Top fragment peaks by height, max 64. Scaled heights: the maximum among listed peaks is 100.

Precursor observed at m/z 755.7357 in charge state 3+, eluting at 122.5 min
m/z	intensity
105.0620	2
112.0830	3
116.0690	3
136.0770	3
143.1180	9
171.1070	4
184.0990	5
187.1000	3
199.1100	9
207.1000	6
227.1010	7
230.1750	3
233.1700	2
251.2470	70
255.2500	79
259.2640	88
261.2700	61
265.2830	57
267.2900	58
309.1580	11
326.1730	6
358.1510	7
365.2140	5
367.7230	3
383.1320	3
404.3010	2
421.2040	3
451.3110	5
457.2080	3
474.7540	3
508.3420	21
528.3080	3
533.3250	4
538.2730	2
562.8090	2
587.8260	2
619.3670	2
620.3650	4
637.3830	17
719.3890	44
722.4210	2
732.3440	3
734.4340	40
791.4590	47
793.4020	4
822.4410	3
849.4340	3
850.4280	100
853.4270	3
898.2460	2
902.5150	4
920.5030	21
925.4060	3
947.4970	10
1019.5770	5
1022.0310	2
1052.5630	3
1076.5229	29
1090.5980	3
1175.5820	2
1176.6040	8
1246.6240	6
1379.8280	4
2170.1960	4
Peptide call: [TMTpro]-LDADMPEVAVEGPEGK[TMTpro] (0.99)
Modified residues: a TMTpro tag on the N-terminus and a TMTpro tag on K16; Monoisotopic mass: 2264.1855 Da; Error: -0.1 ppm; Intensity explained: 40%; Backbone bonds with an ion: 13 of 15; Species: Cricetulus griseus
Interpreted peaks:
326.1730  PEV internal
367.7230  y4²⁺
451.3110  y1
457.2080  MPEV internal
508.3420  y2
533.3250  b2
619.3670  y3-H2O
620.3650  y3-NH3
637.3830  y3
719.3890  b4
734.4340  y4
791.4590  y5
850.4280  b5
920.5030  y6
947.4970  b6
1019.5770  y7
1076.5229  b7
1090.5980  y8
1175.5820  b8
1246.6240  b9

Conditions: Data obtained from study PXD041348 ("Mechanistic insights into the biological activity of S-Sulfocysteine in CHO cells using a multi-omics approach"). Organism: Cricetulus griseus. Recorded for this sample: run type: fraction series; strain: CHO-K1 GS; material: cells; extract: tryptic peptides, high pH reversed-phase fraction; fraction: fraction 1. The sample was digested using trypsin. The mass spectrometer used for acquisition was timsTOF Pro.